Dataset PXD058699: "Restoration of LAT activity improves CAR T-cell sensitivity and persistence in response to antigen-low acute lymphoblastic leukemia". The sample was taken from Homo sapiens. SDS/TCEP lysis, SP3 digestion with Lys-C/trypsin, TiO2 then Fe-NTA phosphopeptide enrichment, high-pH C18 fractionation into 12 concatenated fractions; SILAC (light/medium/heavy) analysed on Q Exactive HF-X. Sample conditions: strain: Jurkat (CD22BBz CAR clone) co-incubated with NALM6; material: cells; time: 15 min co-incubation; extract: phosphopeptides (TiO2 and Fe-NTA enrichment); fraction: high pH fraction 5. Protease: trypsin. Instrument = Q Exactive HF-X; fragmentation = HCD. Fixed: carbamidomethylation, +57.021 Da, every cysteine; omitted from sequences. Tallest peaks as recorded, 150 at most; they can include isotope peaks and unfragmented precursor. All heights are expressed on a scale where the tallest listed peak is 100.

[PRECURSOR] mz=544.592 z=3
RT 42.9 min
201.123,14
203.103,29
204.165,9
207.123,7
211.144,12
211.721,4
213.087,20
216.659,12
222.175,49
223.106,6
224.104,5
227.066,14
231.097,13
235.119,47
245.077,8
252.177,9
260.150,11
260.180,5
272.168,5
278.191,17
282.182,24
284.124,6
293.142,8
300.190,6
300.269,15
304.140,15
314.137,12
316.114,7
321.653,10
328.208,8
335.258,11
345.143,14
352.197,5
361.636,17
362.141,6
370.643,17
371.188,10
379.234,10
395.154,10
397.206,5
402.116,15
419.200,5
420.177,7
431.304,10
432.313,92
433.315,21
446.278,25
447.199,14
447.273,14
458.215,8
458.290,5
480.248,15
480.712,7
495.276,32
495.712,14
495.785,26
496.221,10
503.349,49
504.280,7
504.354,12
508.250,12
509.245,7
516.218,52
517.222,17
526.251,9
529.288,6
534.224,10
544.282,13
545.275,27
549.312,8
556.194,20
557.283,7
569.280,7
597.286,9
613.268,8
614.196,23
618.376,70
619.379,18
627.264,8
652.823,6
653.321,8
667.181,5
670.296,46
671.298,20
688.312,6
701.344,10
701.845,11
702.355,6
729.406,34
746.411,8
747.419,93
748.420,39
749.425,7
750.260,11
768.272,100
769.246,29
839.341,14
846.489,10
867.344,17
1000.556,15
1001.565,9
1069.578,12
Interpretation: ETPHS(ph)PGVEDAPIAK(+4)
Confidence: 0.80
Runners-up: ET(ph)PHSPGVEDAPIAK(+4) (0.15)
Positional isomers that this scan does not fully resolve.
Taxon: Homo sapiens
Peak identities for the leading candidate:
  222.175 y2
  335.258 y3
  432.313 y4
  216.659 y4 2+
  503.349 y5
  252.177 y5 2+
  618.376 y6
  747.419 y7
  846.489 y8
  1000.556 y10
  652.823 y12 2+
  701.344 y13 2+
  231.097 b2
  204.165 y2-H2O
  729.406 y7-H2O
  1069.578 y11-H3PO4
  213.087 b2-H2O
  447.199 b4-H2O
  224.104 b4-H2O 2+
  534.224 b5-H3PO4
  614.196 b5-H2O
  688.312 b7-H3PO4
  768.272 b7-H2O
  867.344 b8-H2O
  516.218 b10-H3PO4 2+
  203.103 a2
  207.123 PH-CO internal
  211.144 PI internal
  227.066 ED-H2O internal
  235.119 PH internal
  245.077 ED internal
  282.182 API internal
  284.124 DAP internal
  316.114 EDA internal
  397.206 DAPI internal
  402.116 PHS(ph) internal
  556.194 PHS(ph)PG internal
  433.315 y4 M+1
  504.354 y5 M+1
  619.379 y6 M+1
  653.321 y12 2+ M+1
  701.845 y13 2+ M+1
  748.420 y7 M+1
  749.425 y7 M+2
  1001.565 y10 M+1